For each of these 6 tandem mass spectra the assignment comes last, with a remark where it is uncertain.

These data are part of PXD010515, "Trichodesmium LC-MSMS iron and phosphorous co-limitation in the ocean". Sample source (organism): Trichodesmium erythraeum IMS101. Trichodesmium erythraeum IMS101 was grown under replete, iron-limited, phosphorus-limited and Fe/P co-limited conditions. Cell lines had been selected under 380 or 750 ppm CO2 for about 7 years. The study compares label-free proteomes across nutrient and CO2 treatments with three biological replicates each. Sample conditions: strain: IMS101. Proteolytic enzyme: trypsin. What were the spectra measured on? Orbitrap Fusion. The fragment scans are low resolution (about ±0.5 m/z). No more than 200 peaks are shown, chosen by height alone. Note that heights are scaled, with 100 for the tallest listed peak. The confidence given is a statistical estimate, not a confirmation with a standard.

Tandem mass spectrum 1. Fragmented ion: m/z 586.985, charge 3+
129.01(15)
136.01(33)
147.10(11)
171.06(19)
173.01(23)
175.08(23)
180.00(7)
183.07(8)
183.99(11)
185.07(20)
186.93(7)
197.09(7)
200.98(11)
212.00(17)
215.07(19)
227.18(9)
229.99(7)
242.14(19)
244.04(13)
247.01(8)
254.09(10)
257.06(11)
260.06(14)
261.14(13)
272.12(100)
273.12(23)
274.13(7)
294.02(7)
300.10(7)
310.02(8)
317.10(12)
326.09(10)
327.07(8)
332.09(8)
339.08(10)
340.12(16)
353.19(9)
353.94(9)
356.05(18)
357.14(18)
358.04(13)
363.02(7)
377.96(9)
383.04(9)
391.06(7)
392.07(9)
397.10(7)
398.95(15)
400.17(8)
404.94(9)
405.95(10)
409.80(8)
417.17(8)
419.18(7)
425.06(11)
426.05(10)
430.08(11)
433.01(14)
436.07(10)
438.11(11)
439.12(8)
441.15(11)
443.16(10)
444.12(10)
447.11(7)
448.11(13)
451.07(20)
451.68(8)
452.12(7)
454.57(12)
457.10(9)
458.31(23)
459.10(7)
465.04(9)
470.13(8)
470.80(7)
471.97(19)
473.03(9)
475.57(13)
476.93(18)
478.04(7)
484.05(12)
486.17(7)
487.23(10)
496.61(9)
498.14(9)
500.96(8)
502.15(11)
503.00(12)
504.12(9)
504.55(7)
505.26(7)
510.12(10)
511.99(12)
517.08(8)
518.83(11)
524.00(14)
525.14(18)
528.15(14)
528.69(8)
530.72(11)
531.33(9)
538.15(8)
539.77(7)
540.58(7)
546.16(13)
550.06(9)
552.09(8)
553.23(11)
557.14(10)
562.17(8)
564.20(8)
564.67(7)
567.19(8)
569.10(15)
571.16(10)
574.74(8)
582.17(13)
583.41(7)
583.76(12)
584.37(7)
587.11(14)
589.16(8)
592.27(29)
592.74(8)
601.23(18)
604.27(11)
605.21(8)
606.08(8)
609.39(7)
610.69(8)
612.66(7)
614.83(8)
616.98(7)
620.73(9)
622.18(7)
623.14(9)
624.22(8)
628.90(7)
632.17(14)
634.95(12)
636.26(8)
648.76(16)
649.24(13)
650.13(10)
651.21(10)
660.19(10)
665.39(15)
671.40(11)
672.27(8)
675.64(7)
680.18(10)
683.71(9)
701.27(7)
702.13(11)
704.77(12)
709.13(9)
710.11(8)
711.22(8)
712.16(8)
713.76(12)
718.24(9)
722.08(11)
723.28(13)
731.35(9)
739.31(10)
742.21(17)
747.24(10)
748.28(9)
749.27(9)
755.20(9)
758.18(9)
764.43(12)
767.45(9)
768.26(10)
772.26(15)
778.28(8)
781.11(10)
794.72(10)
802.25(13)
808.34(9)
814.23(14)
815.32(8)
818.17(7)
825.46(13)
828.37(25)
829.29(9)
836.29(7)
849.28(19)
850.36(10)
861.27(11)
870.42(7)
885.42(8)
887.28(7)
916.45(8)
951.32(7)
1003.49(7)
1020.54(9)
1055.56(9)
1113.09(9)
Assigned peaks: 136.01 Imm-Y; 147.10 y1; 257.06 b2; 405.95 y7++; 524.00 b9++
Putative IDs:
1. QQFDGLPYPKIPVEK (0.35)
2. something unlisted (0.65)

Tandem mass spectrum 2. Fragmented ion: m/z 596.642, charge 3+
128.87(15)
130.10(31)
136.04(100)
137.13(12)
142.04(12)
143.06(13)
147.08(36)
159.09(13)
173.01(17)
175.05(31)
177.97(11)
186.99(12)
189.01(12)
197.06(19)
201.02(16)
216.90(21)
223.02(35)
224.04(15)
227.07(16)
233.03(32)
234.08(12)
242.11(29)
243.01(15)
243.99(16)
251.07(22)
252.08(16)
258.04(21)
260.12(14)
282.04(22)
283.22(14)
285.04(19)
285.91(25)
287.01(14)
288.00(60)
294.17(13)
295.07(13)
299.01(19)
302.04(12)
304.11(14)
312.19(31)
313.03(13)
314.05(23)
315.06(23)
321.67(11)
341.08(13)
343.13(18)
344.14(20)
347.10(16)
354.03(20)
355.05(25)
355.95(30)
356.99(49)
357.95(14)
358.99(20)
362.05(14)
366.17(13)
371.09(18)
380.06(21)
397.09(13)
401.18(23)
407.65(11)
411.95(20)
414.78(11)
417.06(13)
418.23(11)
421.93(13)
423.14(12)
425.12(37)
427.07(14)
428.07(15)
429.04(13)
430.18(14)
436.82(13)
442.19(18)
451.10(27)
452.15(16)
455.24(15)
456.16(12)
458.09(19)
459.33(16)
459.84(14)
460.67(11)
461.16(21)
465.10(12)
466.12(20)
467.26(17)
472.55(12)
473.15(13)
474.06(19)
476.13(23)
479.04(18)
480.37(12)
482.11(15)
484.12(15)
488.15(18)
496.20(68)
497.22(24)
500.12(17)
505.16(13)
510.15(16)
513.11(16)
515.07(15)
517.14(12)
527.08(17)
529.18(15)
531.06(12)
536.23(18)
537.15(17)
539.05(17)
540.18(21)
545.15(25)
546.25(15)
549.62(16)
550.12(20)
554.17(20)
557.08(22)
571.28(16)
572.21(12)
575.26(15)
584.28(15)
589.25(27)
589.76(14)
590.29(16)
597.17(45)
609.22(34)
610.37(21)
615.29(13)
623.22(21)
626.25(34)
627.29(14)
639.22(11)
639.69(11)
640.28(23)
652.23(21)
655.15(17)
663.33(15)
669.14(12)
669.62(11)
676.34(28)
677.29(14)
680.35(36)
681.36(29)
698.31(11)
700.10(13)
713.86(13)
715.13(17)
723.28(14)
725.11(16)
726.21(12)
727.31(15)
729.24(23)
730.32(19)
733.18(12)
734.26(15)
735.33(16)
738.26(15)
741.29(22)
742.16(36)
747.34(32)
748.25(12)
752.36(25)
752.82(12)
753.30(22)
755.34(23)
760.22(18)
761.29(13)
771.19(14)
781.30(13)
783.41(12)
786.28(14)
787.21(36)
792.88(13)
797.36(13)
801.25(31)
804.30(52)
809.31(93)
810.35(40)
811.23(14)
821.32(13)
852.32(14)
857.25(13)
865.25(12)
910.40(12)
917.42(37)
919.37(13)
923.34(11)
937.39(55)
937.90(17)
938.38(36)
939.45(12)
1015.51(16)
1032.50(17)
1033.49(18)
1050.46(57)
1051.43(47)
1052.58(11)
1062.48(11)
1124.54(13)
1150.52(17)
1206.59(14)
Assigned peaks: 136.04 Imm-Y; 175.05 y1; 223.02 a2; 251.07 b2; 312.19 y2; 362.05 b3-H2O; 380.06 b3; 425.12 y3; 451.10 b4; 496.20 y4; 497.22 y4 M+1; 575.26 y10++; 609.22 y5; 639.22 b6; 680.35 y6; 738.26 b7; 809.31 y7; 810.35 y7 M+1; 937.39 y8; 1050.46 y9; 1051.43 y9 M+1; 1206.59 y11
Putative IDs:
1. YSEAMGVLQEALAIHR (0.99)

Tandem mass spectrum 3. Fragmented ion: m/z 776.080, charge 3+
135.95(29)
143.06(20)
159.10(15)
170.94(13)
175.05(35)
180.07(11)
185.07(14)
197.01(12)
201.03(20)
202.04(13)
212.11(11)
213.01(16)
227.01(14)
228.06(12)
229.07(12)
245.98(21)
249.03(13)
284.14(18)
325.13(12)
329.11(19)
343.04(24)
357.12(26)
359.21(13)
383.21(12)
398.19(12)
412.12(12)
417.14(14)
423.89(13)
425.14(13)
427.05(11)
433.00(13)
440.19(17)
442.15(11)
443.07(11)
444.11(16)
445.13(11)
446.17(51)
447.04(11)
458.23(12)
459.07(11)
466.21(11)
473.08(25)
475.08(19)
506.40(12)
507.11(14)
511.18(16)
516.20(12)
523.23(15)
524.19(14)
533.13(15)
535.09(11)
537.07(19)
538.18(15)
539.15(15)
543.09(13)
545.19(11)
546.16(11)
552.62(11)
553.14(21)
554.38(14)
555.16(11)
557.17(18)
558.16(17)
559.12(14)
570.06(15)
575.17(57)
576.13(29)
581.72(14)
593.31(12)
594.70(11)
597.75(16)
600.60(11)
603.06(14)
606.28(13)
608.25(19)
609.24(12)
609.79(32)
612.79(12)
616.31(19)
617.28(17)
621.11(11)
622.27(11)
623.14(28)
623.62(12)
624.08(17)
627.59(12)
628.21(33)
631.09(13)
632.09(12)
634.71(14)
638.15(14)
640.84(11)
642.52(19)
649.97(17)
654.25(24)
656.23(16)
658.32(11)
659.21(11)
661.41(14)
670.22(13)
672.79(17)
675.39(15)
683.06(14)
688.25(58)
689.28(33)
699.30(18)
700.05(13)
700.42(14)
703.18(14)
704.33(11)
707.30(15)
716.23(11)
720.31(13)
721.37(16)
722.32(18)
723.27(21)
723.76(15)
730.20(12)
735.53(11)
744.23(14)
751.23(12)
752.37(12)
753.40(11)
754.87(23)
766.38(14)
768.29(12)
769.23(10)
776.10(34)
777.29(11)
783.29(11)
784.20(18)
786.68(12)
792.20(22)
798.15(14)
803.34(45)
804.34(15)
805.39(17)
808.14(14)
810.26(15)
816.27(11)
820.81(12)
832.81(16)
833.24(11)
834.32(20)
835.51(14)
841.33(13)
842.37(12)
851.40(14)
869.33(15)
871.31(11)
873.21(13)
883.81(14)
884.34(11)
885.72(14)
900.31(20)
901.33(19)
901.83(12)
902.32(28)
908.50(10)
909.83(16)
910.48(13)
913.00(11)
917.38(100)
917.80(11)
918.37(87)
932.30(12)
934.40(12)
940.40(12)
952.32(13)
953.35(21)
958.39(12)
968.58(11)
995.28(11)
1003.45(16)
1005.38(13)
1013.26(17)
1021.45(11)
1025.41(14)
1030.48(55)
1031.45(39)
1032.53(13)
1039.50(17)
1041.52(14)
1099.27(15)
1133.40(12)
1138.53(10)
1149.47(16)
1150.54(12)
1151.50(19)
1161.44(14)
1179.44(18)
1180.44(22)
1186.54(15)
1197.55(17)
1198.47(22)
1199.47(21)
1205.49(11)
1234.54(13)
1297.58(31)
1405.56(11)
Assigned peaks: no ion series assigned
Putative IDs: no reliable match

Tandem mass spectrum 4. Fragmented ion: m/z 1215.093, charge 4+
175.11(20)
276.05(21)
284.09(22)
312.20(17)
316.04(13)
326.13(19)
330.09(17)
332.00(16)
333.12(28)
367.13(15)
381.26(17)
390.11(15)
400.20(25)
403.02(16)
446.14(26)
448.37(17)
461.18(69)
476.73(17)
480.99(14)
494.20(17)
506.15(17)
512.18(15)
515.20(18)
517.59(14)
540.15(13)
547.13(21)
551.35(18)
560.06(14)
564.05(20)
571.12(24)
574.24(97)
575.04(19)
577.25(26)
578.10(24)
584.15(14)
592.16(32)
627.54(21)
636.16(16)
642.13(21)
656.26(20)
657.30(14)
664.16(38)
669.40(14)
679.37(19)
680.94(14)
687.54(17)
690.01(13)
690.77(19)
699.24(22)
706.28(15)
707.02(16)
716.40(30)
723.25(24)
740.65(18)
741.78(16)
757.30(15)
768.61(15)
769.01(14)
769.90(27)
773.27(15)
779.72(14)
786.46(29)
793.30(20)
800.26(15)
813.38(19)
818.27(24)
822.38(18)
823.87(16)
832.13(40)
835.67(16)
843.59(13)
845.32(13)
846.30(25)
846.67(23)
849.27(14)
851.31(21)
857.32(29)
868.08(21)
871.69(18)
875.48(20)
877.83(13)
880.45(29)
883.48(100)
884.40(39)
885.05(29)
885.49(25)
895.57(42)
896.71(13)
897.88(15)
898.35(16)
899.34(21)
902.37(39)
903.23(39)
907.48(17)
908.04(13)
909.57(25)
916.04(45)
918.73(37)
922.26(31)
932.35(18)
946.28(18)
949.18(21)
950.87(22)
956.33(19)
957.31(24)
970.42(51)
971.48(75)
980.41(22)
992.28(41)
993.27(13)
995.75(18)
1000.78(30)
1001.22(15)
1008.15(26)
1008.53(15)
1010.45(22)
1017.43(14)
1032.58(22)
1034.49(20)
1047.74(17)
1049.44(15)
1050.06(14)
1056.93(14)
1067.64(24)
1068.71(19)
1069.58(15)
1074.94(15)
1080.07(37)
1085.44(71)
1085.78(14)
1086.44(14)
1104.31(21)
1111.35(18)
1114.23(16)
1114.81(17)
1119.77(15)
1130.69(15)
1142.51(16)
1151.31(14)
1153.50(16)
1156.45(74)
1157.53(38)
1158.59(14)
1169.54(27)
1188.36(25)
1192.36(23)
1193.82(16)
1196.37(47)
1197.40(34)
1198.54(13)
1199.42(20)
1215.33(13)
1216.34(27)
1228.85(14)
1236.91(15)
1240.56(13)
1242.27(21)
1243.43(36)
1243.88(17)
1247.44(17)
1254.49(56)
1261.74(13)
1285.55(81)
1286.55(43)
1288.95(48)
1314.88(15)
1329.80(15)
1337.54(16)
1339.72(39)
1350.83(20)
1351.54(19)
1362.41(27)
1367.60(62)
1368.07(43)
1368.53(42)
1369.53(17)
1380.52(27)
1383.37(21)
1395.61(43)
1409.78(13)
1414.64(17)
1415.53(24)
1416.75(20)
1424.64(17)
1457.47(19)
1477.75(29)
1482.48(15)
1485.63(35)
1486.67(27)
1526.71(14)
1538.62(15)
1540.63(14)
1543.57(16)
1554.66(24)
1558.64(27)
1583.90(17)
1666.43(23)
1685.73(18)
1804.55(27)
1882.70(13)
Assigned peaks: no ion series assigned
Putative IDs: no reliable match

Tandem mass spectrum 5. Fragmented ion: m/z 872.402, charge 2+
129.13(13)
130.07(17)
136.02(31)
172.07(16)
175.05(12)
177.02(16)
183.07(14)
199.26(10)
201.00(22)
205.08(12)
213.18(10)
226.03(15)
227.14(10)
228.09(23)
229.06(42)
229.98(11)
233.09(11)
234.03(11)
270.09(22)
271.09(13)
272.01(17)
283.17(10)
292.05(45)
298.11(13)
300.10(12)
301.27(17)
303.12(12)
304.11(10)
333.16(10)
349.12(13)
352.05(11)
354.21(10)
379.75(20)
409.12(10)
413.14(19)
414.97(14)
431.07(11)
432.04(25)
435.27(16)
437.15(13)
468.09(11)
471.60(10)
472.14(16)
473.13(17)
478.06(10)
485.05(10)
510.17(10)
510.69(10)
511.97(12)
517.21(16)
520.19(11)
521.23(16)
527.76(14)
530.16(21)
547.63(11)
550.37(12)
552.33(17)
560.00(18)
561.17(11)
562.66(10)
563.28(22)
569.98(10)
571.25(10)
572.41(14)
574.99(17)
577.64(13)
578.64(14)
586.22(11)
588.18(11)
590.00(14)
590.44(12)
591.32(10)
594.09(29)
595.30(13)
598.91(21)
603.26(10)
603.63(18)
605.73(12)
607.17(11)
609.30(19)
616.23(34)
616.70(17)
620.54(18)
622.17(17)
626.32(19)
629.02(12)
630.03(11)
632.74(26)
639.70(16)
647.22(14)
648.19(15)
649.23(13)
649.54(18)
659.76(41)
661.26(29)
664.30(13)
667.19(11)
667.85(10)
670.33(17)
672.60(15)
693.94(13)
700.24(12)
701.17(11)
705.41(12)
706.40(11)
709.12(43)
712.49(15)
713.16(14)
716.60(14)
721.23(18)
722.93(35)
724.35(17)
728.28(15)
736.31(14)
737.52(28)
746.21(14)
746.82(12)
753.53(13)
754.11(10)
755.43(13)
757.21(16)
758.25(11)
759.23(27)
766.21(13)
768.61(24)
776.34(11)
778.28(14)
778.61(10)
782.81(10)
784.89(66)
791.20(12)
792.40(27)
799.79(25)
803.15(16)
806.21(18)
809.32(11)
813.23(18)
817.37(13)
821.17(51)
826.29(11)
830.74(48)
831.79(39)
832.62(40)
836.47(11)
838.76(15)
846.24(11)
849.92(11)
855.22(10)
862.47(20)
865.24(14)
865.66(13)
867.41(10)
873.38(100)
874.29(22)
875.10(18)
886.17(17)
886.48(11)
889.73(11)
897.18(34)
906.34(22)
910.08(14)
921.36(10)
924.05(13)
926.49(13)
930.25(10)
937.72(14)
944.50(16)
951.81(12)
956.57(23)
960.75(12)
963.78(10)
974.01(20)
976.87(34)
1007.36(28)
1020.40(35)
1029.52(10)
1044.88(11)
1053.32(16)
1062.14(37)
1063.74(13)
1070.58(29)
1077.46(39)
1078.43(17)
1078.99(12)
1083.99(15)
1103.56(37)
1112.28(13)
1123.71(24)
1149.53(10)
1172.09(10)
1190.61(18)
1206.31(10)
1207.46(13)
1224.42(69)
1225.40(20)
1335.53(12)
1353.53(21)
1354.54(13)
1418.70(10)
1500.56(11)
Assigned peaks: 136.02 Imm-Y; 175.05 y1; 201.00 a2; 229.06 b2; 304.11 y2; 432.04 y3; 520.19 b4; 561.17 y4; 648.19 y5; 667.19 b5; 724.35 b6; 776.34 y6; 1020.40 y8; 1077.46 y9; 1224.42 y10; 1225.40 y10 M+1
Putative IDs:
1. VEYQFGFPQSEQER (0.70)
2. something unlisted (0.30)

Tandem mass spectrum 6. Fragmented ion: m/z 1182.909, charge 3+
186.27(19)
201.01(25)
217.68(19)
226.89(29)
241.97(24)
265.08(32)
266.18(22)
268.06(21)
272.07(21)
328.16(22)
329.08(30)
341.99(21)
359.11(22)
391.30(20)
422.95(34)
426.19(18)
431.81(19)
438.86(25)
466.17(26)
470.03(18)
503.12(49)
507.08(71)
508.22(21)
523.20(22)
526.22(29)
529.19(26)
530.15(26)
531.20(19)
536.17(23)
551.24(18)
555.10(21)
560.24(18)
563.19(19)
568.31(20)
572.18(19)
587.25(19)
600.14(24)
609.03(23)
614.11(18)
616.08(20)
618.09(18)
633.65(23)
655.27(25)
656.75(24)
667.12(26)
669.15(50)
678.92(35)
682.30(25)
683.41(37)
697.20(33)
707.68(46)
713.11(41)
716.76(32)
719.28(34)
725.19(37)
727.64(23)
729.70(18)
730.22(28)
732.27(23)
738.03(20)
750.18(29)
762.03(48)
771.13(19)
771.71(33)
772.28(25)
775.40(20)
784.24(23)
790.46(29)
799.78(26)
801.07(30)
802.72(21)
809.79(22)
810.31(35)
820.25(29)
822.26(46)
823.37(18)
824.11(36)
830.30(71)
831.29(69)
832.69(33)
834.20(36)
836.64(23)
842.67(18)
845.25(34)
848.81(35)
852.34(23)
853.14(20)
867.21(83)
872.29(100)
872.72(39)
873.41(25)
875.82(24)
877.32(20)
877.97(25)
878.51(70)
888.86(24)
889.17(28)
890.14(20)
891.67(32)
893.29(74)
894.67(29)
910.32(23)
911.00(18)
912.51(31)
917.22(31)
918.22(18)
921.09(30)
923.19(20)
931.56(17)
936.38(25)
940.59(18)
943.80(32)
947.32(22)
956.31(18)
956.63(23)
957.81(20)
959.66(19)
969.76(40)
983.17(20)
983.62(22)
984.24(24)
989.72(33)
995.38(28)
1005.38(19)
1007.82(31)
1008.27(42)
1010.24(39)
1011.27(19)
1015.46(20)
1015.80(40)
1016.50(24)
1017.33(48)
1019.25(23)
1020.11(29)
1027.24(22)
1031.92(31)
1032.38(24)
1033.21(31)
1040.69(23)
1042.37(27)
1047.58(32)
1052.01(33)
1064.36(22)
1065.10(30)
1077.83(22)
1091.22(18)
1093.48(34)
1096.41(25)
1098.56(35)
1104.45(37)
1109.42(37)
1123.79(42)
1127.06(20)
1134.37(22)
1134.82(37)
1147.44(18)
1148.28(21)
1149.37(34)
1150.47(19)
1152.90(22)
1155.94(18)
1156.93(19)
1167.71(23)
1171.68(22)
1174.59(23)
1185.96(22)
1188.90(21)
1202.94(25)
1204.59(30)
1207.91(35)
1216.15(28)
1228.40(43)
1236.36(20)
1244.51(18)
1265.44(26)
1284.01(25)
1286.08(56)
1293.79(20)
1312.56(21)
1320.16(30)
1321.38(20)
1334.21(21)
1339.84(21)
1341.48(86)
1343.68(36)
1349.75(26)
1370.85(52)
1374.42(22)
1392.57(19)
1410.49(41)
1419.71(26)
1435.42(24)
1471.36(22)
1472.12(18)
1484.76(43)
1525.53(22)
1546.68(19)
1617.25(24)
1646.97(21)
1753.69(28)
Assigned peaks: 655.27 b6; 912.51 b9; 1093.48 y9; 1185.96 y21++; 1265.44 y11; 1349.75 b25++; 1484.76 b27++
Putative IDs:
1. VVEVLDSLGYTLVNSDDAVYEGDDERNAYVVK (0.30)
2. something unlisted (0.70)